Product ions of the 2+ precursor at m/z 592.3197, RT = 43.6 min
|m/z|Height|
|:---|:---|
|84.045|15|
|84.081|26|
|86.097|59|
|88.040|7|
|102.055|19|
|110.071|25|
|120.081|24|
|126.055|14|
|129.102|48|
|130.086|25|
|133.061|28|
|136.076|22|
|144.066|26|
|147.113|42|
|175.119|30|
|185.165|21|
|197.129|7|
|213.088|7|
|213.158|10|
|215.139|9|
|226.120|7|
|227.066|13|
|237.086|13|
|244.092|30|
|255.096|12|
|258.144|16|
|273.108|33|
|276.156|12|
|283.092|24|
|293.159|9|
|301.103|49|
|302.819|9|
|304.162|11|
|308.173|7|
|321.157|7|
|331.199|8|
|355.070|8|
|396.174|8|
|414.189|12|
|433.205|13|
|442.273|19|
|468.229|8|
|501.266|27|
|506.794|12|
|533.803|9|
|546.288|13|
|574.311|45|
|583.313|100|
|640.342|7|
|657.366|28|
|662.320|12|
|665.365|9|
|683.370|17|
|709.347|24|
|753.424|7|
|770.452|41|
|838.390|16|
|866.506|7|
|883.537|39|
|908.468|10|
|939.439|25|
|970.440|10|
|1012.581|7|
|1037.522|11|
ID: [+42.0106]-EELLRPQEK
Estimated probability: 85%
Elemental formula: C51H86N14O18
Theoretical neutral mass: 1182.6245 Da
Precursor error: +0.3 ppm
Share of listed intensity explained: 59%
Cleavages seen: 7 of 8
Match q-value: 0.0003
Measured neutral mass: 1182.625 Da
Stretches of unproven order: P6-Q7
Labelled peaks:
ion	m/z
p-H2O++	583.31
imm L/I	86.10
b2+	301.10
y1-H2O+	129.10
y1+	147.11
y6+	770.45
y7+	883.54
a2+	273.11
y5+	657.37
y4+	501.27
imm K-NH3	84.08
a1+	144.07
y1-NH3+	130.09
b2-H2O+	283.09
y7++	442.27
imm E	102.06
b5+	683.37
y2-H2O+	258.14
imm E-H2O	84.05
b3+	414.19
y2+	276.16
y8++	506.79
b8+	1037.52
b5-H2O+	665.37
b3-H2O+	396.17
y7-NH3+	866.51
int PQ	226.12
y8+	1012.58
y6-NH3+	753.42
y5-NH3+	640.34

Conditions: The sample material stems from Mus musculus. Experimental condition: strain: C57BL/6; material: jejunum enterocytes. Proteins were subjected to digestion with trypsin. Acquired with HCD fragmentation.